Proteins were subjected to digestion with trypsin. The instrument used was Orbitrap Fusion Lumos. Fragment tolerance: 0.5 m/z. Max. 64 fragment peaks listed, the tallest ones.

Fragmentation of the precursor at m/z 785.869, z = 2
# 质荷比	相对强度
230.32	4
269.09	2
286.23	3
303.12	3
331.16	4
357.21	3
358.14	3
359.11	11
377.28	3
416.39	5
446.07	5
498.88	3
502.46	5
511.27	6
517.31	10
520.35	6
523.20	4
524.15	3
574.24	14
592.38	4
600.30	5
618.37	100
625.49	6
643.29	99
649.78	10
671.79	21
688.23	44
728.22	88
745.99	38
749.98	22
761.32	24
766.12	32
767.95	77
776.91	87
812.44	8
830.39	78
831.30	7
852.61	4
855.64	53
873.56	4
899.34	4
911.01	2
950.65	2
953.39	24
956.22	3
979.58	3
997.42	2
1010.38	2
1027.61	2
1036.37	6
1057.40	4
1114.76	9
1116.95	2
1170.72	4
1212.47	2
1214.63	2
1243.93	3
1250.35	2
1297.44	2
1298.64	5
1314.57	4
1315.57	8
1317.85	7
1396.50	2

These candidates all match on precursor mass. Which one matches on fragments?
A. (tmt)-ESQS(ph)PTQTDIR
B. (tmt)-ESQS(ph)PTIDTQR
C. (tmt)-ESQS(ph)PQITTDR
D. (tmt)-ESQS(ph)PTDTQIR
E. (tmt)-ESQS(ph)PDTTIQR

E, that is, (tmt)-ESQS(ph)PDTTIQR. Matched b and y ion counts: 8 for A, 9 for B, 9 for C, 10 for D and 13 for E.

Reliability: firm, 99%
Fragment matches:
y2-NH3+: 286.23
y2+: 303.12
a1+: 331.16
b1+: 359.11
y4+: 517.31
b3+: 574.24
y5-H2O+: 600.30
y5+: 618.37
b4-H3PO4+: 643.29
prec-H2O++: 776.91
y7-H2O+: 812.44
y7+: 830.39
y7+ iso1: 831.30
y8-H3PO4+: 899.34
b6+: 953.39
y8+: 997.42
y9-H3PO4+: 1027.61
b7-H2O+: 1036.37
b8-H3PO4+: 1057.40
y10+: 1212.47
b10-H3PO4+: 1298.64
b10+: 1396.50